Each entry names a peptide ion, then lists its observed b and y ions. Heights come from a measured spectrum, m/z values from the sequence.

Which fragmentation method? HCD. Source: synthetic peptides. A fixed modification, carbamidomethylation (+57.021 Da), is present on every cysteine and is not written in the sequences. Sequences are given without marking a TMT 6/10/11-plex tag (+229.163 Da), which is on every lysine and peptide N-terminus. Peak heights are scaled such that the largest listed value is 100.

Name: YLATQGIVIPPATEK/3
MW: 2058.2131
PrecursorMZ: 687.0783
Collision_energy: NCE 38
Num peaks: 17
376.2757 41 y1
387.7316 28 y5(2+)
393.2336 10 b1
436.2580 73 y6(2+)
505.3183 12 y2
506.3176 13 b2
577.3547 26 b3
606.3660 19 y3
677.4031 22 y4
678.4024 16 b4
774.4559 37 y5
806.4610 16 b5
863.4824 96 b6
871.5087 100 y6
976.5665 50 b7
1075.6349 23 b8
1188.7190 10 b9

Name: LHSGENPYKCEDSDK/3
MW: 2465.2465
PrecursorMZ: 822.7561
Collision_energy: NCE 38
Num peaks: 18
343.2543 69 b1
376.2757 100 y1
377.2083 9 b5(2+)
434.2297 12 b6(2+)
480.3132 36 b2
567.3452 14 b3
578.3347 73 y3
693.3616 12 y4
742.9167 15 b9(2+)
753.4092 28 b5
800.4081 44 y9(2+)
822.4042 42 y5
857.4296 20 y10(2+)
867.4522 41 b6
944.9668 13 b12(2+)
982.4349 27 y6
993.9776 20 y13(2+)
1062.5071 18 y14(2+)

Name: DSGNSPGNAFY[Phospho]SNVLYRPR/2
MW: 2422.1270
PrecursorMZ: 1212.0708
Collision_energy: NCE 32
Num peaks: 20
175.1190 17 y1
272.1717 78 y2
345.1971 80 b1
428.2728 16 y3
432.2292 14 b2
489.2506 11 b3
591.3362 15 y4
603.2936 47 b4
690.3256 84 b5
704.4202 27 y5
844.3998 11 b7
867.4116 18 y14(2+)
958.4427 27 b8
1004.5636 10 y8
1029.4799 21 b9
1039.9758 100 y18(2+)
1076.4885 19 b17(2+)
1125.0149 8 b18(2+)
1176.5483 12 b10
1733.8159 18 y14

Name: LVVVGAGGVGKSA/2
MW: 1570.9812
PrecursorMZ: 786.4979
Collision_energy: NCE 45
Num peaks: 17
343.2543 100 b1
442.3227 75 b2
534.3448 5 y3
541.3911 35 b3
591.3663 13 y4
640.4595 7 b4
690.4348 3 y5
697.4810 6 b5
747.4562 3 y6
768.5181 2 b6
804.4777 6 y7
825.5396 2 b7
875.5148 2 y8
882.5610 2 b8
932.5363 7 y9
1031.6046 4 y10
1130.6731 1 y11